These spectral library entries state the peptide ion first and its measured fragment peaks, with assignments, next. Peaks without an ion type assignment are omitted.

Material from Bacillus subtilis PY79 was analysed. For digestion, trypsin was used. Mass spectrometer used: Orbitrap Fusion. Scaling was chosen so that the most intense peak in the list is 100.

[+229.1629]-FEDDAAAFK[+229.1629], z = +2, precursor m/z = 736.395
<peaks>
120.08 [16.3%] "immonium F"
230.17 [100.0%] "intact tag"
349.24 [9.5%] "a1"
376.28 [41.9%] "y1"
377.24 [9.3%] "b1"
506.28 [9.5%] "b2"
523.35 [15.2%] "y2"
594.38 [10.3%] "y3"
621.31 [20.2%] "b3"
665.42 [8.1%] "y4"
779.38 [5.2%] "a5"
807.37 [17.9%] "b5"
850.42 [5.3%] "a6"
851.48 [5.2%] "y6"
878.41 [18.0%] "b6"
949.45 [14.1%] "b7"
</peaks>
Estimated probability: 99%